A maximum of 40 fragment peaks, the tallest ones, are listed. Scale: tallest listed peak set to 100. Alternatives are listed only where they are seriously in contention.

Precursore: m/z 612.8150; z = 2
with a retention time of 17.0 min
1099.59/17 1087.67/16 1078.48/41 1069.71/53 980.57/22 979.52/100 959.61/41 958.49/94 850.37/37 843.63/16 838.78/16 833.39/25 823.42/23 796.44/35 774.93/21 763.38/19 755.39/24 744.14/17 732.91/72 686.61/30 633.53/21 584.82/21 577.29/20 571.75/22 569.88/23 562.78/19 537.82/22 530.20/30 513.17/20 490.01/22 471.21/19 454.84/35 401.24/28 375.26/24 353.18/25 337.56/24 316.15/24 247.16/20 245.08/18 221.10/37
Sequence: (fo)-HTLNQIDEVK (prob. 0.45) / HT(fo)LNQIDEVK (prob. 0.45)
Localization is not certain.
Precursor neutral mass: 1223.615 Da
What each peak is under the best match:
979.52,b(8)
958.49,y(8)
1078.48,b(9)
959.61,y(8) iso1
850.37,b(7)
530.20,y(9)++
833.39,b(7)-NH3
375.26,y(3)
980.57,b(8) iso1

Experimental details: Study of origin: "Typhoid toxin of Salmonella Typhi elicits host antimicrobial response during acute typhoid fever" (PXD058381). Species sampled: Homo sapiens. Recorded for this sample: material: blood plasma, immunodepleted of 14 abundant proteins. Digestion: trypsin. Spectra were acquired by CID fragmentation; the instrument was LTQ Orbitrap Elite. Fragments were measured at unit resolution, so match them within 0.5 m/z.